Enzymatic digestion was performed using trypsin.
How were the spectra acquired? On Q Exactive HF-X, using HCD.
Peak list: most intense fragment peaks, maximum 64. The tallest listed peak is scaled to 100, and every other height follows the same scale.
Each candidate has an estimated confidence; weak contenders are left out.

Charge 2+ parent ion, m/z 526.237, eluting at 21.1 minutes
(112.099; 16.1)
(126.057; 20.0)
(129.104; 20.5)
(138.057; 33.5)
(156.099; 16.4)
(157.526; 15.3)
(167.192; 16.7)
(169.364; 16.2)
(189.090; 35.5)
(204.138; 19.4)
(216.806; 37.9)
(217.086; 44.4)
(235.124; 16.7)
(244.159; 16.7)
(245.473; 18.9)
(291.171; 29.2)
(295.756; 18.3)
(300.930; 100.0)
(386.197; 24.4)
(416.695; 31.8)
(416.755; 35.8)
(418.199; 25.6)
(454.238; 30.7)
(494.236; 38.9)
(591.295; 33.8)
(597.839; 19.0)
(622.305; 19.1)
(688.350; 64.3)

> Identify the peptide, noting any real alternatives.
SEM[Oxidation]PHYSGK
Certainty: high
Lower-ranked matches: none close

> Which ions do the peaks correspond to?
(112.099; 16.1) [unknown]
(126.057; 20.0) [unknown]
(129.104; 20.5) [y1-H2O]
(138.057; 33.5) [unknown]
(156.099; 16.4) [unknown]
(157.526; 15.3) [unknown]
(167.192; 16.7) [unknown]
(169.364; 16.2) [unknown]
(189.090; 35.5) [a2]
(204.138; 19.4) [y2]
(216.806; 37.9) [unknown]
(217.086; 44.4) [b2]
(235.124; 16.7) [unknown]
(244.159; 16.7) [unknown]
(245.473; 18.9) [unknown]
(291.171; 29.2) [y3]
(295.756; 18.3) [unknown]
(300.930; 100.0) [unknown]
(386.197; 24.4) [y7-CH4SO 2+]
(416.695; 31.8) [unknown]
(416.755; 35.8) [unknown]
(418.199; 25.6) [y7 2+]
(454.238; 30.7) [y4]
(494.236; 38.9) [precursor-CH4SO 2+]
(591.295; 33.8) [y5]
(597.839; 19.0) [unknown]
(622.305; 19.1) [unknown]
(688.350; 64.3) [y6]